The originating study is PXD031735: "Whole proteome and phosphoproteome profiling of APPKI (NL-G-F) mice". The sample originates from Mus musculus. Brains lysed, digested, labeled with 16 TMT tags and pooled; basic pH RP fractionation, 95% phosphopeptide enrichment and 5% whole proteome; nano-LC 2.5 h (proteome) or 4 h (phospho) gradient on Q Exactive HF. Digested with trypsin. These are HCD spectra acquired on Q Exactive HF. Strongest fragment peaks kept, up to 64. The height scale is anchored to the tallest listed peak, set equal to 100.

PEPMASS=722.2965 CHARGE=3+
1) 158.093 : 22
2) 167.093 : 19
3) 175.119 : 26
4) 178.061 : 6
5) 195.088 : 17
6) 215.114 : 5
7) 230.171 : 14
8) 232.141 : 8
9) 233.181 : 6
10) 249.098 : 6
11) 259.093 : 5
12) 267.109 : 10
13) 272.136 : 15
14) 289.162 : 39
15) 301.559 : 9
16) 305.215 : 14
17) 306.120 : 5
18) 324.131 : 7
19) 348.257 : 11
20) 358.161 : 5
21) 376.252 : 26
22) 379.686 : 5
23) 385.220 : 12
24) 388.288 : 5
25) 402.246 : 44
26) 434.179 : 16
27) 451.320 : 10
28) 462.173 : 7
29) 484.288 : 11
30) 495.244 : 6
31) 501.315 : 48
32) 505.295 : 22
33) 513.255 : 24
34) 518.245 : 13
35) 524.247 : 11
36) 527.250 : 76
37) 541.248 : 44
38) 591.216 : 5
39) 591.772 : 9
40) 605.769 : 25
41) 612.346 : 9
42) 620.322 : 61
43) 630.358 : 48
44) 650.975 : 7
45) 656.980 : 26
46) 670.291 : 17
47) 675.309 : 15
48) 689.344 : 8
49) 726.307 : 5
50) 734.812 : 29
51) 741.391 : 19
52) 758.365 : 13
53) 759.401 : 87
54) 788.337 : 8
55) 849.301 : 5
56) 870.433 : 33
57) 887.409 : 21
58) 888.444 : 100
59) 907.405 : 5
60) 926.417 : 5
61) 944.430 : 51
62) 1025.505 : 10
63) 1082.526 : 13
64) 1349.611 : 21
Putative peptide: (+304.21)-AEDS(+79.97)S(+79.97)EGHEEEVLGGR (99%)
Formula: C75[13C]7H132N22[15N]2O40P2; Calculated mass: 2163.8683 Da; Explained intensity: 61%; Backbone bonds with an ion: 13 of 15; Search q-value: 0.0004; Species: Mus musculus
Assigned peaks:
1) 158.093 : 22 y1-NH3
2) 167.093 : 19 internal GH-CO
3) 175.119 : 26 y1
4) 178.061 : 6 ?
5) 195.088 : 17 internal GH
6) 215.114 : 5 y2-NH3
7) 230.171 : 14 ?
8) 232.141 : 8 y2
9) 233.181 : 6 ?
10) 249.098 : 6 internal HE-H2O
11) 259.093 : 5 internal EE
12) 267.109 : 10 internal HE
13) 272.136 : 15 y3-NH3
14) 289.162 : 39 y3
15) 301.559 : 9 ?
16) 305.215 : 14 whole tag
17) 306.120 : 5 internal EGH-H2O
18) 324.131 : 7 internal EGH
19) 348.257 : 11 a1
20) 358.161 : 5 internal EEV
21) 376.252 : 26 b1
22) 379.686 : 5 ?
23) 385.220 : 12 y4-NH3
24) 388.288 : 5 ?
25) 402.246 : 44 y4
26) 434.179 : 16 ?
27) 451.320 : 10 ?
28) 462.173 : 7 ?
29) 484.288 : 11 y5-NH3
30) 495.244 : 6 ?
31) 501.315 : 48 y5
32) 505.295 : 22 b2
33) 513.255 : 24 y9++
34) 518.245 : 13 ?
35) 524.247 : 11 ?
36) 527.250 : 76 ?
37) 541.248 : 44 ?
38) 591.216 : 5 ?
39) 591.772 : 9 ?
40) 605.769 : 25 ?
41) 612.346 : 9 y6-H2O
42) 620.322 : 61 b3
43) 630.358 : 48 y6
44) 650.975 : 7 ?
45) 656.980 : 26 ?
46) 670.291 : 17 ?
47) 675.309 : 15 ?
48) 689.344 : 8 b4-H3PO4
49) 726.307 : 5 ?
50) 734.812 : 29 ?
51) 741.391 : 19 y7-H2O
52) 758.365 : 13 ?
53) 759.401 : 87 y7
54) 788.337 : 8 ?
55) 849.301 : 5 ?
56) 870.433 : 33 y8-H2O
57) 887.409 : 21 ?
58) 888.444 : 100 y8
59) 907.405 : 5 ?
60) 926.417 : 5 ?
61) 944.430 : 51 ?
62) 1025.505 : 10 y9
63) 1082.526 : 13 y10
64) 1349.611 : 21 ?